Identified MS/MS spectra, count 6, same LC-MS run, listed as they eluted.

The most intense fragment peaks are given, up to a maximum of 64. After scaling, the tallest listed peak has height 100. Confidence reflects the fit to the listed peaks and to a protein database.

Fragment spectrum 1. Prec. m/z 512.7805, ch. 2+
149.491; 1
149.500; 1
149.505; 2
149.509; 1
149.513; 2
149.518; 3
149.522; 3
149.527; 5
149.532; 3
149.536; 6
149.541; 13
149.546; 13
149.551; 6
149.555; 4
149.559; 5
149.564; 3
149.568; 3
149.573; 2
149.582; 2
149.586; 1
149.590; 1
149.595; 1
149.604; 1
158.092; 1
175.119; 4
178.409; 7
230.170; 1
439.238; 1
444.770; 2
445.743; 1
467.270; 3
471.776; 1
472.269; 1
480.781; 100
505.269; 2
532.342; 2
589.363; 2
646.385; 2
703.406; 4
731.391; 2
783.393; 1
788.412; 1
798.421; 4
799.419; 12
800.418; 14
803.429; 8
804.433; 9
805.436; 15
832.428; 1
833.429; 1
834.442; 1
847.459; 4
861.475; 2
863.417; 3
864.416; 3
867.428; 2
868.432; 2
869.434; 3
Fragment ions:
y1-NH3: 158.092
y1: 175.119
precursor-CH4SO++: 480.781
b3: 532.342
b4: 589.363
b5: 646.385
b6: 703.406
b7-H2O: 832.428
Proposed sequence: (tmtpro)-GGLGGGM(ox)R, probability 90%
Share of listed intensity explained: 38%
Cleavages seen: 5 of 7
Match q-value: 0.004
Observed mass: 1023.546 Da

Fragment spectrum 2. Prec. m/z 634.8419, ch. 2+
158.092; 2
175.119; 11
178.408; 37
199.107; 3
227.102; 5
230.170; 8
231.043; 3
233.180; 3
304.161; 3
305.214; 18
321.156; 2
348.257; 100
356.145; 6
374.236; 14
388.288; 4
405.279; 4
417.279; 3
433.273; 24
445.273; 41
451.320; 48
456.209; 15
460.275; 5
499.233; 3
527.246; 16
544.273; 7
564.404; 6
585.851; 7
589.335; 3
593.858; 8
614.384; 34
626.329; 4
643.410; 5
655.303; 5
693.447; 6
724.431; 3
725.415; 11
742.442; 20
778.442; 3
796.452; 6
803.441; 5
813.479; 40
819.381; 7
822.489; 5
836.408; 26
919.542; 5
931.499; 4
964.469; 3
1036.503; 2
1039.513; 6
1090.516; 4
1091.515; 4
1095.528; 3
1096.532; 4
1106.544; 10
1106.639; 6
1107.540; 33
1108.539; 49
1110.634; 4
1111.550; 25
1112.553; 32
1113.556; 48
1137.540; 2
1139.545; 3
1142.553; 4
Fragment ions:
y1-NH3: 158.092
y1: 175.119
cleaved tag: 305.214
y2-NH3: 321.156
a1: 405.279
b1: 433.273
precursor-NH3++: 626.329
b3: 643.410
b4: 803.441
y6-NH3: 819.381
y6: 836.408
b5: 931.499
Proposed sequence: (tmtpro)-QPLC(cam)QYR, probability 90%
Share of listed intensity explained: 14%
Cleavages seen: 5 of 6
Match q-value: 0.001
Observed mass: 1267.669 Da

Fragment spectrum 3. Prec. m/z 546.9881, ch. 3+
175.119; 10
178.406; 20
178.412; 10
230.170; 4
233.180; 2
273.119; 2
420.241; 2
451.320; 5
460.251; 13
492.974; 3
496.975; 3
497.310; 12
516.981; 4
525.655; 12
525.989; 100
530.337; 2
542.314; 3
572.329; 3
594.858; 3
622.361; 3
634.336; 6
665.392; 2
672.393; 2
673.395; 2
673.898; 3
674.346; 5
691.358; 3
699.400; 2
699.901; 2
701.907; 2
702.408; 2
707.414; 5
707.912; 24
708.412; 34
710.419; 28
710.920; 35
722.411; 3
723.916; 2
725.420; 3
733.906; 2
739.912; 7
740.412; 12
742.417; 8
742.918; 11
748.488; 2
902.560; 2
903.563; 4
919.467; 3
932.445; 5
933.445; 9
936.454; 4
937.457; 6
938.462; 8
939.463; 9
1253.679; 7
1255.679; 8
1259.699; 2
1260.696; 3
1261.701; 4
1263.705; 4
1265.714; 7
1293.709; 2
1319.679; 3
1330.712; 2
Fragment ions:
y1: 451.320
precursor-CH4SO+++: 525.655
b3-CH4SO: 673.395
y4: 748.488
y6: 902.560
Proposed sequence: (tmtpro)-M(ox)ERPGPSLK(tmtpro), probability 90%
Share of listed intensity explained: 5%
Cleavages seen: 3 of 8
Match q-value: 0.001
Observed mass: 1637.942 Da
Probable second peptide in the scan: (tmtpro)-DVDGLDR, 2+, precursor 547.29. Ions: y1 175.119, y4 460.251, b3 634.336, y6 674.346, b4 691.358, b6 919.467

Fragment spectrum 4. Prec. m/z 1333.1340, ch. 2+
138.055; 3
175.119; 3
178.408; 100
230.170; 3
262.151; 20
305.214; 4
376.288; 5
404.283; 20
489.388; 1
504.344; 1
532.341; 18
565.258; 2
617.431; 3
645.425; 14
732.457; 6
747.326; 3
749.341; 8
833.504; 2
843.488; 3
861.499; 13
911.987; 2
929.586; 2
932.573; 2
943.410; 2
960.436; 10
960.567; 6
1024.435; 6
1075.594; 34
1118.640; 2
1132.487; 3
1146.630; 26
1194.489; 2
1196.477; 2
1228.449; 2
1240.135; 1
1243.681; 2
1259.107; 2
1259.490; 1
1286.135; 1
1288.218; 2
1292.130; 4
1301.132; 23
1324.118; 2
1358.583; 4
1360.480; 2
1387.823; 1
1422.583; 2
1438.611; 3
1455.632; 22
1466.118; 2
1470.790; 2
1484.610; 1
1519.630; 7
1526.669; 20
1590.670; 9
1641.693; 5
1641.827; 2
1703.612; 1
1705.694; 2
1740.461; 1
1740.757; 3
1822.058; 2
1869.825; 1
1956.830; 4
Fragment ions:
y1: 175.119
y2: 262.151
cleaved tag: 305.214
a1: 376.288
b1: 404.283
a2: 504.344
b2: 532.341
y5: 565.258
a3: 617.431
b3: 645.425
b4: 732.457
y7: 749.341
a5: 833.504
b5-H2O: 843.488
b5: 861.499
a6: 932.573
y9-CH4SO: 960.436
b6: 960.567
y9: 1024.435
b7: 1075.594
a8: 1118.640
y11-CH4SO: 1132.487
b8: 1146.630
y11: 1196.477
b9: 1243.681
precursor-CH4SO++: 1301.132
precursor-H2O++: 1324.118
y13-CH4SO: 1358.583
y13: 1422.583
y14-CH4SO: 1455.632
y14: 1519.630
y15-CH4SO: 1526.669
y15: 1590.670
y16-CH4SO: 1641.693
b13: 1641.827
y16: 1705.694
y17-CH4SO: 1740.757
y19-CH4SO: 1956.830
Proposed sequence: (tmtpro)-VQISEVDAPPEGDQM(ox)PSSTDSR, probability 99%
Share of listed intensity explained: 68%
Cleavages seen: 15 of 21
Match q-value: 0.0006
Observed mass: 2664.253 Da

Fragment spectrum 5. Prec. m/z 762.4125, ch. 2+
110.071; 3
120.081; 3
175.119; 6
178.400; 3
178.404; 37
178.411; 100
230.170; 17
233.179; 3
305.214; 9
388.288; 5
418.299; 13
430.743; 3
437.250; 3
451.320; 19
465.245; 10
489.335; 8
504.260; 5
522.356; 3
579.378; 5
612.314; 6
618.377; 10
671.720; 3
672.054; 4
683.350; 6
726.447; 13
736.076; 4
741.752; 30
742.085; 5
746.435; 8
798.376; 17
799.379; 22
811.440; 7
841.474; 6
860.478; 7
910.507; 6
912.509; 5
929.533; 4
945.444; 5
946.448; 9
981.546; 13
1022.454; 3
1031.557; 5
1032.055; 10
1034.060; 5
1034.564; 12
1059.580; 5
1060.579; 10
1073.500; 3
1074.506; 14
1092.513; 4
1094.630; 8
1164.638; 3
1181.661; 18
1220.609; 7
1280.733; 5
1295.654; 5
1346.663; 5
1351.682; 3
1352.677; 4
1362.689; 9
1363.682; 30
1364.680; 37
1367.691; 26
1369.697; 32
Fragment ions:
F immonium: 120.081
cleaved tag: 305.214
a1: 437.250
y1: 451.320
b1: 465.245
y2: 579.378
b2: 612.314
b3: 683.350
y3: 726.447
b4: 798.376
y4: 841.474
y5: 912.509
b5: 945.444
y6: 1059.580
b6: 1073.500
Proposed sequence: (tmtpro)-C(cam)FADFQK(tmtpro), probability 90%
Share of listed intensity explained: 16%
Cleavages seen: 6 of 6
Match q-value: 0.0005
Observed mass: 1522.810 Da

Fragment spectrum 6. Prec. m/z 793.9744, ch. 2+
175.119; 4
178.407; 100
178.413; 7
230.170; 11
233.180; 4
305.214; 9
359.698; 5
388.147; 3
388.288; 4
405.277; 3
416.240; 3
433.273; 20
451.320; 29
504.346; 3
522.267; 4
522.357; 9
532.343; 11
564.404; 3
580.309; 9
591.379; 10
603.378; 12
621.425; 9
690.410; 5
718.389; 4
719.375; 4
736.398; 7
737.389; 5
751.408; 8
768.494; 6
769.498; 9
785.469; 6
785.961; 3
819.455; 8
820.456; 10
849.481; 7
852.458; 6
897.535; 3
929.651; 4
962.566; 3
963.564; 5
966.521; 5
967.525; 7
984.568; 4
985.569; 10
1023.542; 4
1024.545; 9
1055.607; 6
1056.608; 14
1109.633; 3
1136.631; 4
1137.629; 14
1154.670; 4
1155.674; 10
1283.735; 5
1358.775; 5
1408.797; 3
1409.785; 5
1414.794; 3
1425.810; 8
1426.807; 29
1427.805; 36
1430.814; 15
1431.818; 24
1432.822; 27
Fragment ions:
cleaved tag: 305.214
a1: 405.277
b1: 433.273
y1: 451.320
a2: 504.346
b2: 532.343
y2: 564.404
b3: 603.378
y3: 621.425
b4: 690.410
y4: 768.494
b5: 819.455
y5: 897.535
b6: 966.521
y6: 984.568
b7: 1023.542
y7: 1055.607
b8: 1136.631
y8: 1154.670
Proposed sequence: (tmtpro)-QVASEFGLK(tmtpro), probability 99%
Share of listed intensity explained: 23%
Cleavages seen: 8 of 8
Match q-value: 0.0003
Observed mass: 1585.934 Da

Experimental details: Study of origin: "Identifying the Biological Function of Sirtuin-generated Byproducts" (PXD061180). Species sampled: Homo sapiens. Experimental condition: strain: HCT116; material: cell lysate; extract: soluble fraction after 48-58 °C heat gradient; multiplexed treatments: water control, O-acetyl-ADP-ribose, ADP-ribose, nicotinamide, NAD, AMP (1 mM each). Peptides were produced with trypsin as the protease. Instrument: Orbitrap Fusion Lumos; fragmentation: HCD.